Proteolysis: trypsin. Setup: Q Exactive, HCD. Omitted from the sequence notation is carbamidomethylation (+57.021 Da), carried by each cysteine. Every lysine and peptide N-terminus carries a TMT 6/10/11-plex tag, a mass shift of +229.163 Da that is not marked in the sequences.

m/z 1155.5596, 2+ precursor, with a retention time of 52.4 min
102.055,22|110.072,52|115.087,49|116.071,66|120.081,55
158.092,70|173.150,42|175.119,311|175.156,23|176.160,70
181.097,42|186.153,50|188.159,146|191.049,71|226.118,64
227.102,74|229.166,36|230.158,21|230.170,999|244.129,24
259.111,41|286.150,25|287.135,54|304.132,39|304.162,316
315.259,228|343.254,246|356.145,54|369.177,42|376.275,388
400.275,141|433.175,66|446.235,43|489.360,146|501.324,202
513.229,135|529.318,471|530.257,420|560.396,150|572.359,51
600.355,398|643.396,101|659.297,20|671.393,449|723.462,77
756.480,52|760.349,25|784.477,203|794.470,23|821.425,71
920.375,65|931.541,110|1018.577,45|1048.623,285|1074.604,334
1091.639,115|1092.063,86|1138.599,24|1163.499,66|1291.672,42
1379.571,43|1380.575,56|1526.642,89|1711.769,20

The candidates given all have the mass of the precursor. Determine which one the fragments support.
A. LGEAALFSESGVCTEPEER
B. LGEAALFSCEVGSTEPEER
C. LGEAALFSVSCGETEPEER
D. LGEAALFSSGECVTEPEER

A, which is LGEAALFSESGVCTEPEER. b and y ions matched: 18 for A, 15 for B, 15 for C and 16 for D.

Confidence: secure, 99%
Ion assignments: immonium E (102.055), immonium F (120.081), y1-NH3 (158.092), y1 (175.119), SGV-H2O internal (226.118), EP internal (227.102), cleaved tag (230.170), SGV internal (244.129), y2-H2O (286.150), y2-NH3 (287.135), y2 (304.162), a1 (315.259), b1 (343.254), EPE internal (356.145), b2 (400.275), a3 (501.324), y4-NH3 (513.229), b3 (529.318), y4 (530.257), a4 (572.359), b4 (600.355), a5 (643.396), y5 (659.297), b5 (671.393), a6 (756.480), y6 (760.349), b6 (784.477), y7 (920.375), b7 (931.541), b8 (1018.577), y10 (1163.499), b11 (1291.672), y12 (1379.571), y12 M+1 (1380.575), y13 (1526.642)